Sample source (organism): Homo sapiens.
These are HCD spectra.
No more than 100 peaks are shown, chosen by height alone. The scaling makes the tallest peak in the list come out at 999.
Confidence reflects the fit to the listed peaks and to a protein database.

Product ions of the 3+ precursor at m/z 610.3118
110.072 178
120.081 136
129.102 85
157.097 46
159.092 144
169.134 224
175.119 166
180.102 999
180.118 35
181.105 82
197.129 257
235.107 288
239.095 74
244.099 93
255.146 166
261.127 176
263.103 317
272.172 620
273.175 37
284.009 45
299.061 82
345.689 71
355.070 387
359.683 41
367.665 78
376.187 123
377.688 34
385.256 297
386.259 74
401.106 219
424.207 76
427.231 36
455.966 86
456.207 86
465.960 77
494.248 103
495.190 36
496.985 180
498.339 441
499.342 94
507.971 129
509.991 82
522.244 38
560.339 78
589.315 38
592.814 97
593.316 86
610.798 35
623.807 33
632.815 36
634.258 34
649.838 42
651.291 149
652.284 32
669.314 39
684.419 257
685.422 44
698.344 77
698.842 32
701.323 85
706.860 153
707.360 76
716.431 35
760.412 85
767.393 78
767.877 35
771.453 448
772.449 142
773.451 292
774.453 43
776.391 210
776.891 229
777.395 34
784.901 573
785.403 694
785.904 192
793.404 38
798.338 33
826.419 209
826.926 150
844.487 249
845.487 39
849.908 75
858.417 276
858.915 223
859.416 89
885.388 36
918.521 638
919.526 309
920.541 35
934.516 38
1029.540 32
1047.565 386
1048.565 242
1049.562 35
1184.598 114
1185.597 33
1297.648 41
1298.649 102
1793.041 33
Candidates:
#1 LM[Oxidation]GVNNHEFSWLIPR, probability 0.99
Elemental formula: C83H125N23O22S | Monoisotopic mass: 1827.9090 Da | Mass error: +2.5 ppm | Explained intensity: 62% | Cleavages seen: 13 of 14 | Protein's organism: Homo sapiens | Observed mass: 1827.914 Da
Fragment ions:
y1 175.119
y2 272.172
y3 385.256
y4 498.339
y5 684.419
y6 771.453
y7 918.521
y8 1047.565
y9++ 592.814
y10++ 649.838
y11++ 706.860
y13++ 784.901
y14++ 858.417
b2 261.127
b8++ 456.207
y2-NH3 255.146
y8-H2O 1029.540
y11-NH3++ 698.344
y13-NH3++ 776.391
y14-CH4SO++ 826.419
y14-NH3++ 849.908
b2-CH4SO 197.129
int(GV-CO) 129.102
int(GV) 157.097
int(FS) 235.107
immonium H 110.072
immonium F 120.081
immonium W 159.092
y2 M+1 273.175
y3 M+1 386.259
y4 M+1 499.342
y9++ M+1 593.316
y5 M+1 685.422
y11-NH3++ M+1 698.842
y11++ M+1 707.360
y6 M+1 772.449
y13-NH3++ M+1 776.891
y13-NH3++ M+2 777.395
y13++ M+1 785.403
y13++ M+2 785.904
y14-CH4SO++ M+1 826.926
y14++ M+1 858.915
y14++ M+2 859.416
y7 M+1 919.526
y8 M+1 1048.565
y8 M+2 1049.562